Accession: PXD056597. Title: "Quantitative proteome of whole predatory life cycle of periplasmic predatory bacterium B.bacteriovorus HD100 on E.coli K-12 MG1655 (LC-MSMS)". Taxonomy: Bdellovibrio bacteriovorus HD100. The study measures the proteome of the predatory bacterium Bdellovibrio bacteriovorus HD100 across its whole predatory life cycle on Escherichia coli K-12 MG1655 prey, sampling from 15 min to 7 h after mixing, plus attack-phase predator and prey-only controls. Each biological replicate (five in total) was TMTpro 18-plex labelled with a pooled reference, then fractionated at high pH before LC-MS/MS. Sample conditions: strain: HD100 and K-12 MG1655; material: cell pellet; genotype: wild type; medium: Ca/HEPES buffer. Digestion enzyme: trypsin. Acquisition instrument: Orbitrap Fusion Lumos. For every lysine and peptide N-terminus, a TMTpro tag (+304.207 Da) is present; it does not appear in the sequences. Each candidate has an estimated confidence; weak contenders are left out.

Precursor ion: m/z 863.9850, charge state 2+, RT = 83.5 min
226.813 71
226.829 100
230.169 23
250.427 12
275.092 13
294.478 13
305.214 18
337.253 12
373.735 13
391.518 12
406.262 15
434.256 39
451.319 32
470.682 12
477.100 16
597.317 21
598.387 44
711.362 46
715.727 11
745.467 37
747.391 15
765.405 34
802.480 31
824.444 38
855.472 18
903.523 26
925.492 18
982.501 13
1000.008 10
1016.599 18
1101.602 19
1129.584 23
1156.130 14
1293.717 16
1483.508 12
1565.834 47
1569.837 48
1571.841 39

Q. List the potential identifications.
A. EYNLTGFFK
Assignment confidence: high, 99%

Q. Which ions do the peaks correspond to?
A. cleaved tag = 305.214 | a1 = 406.262 | b1 = 434.256 | y1 = 451.319 | b2 = 597.317 | y2 = 598.387 | b3 = 711.362 | y4 = 802.480 | b4 = 824.444 | prec-NH3²⁺ = 855.472 | y5 = 903.523 | b5 = 925.492 | y6 = 1016.599 | b7 = 1129.584 | y8 = 1293.717

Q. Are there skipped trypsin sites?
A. No, none.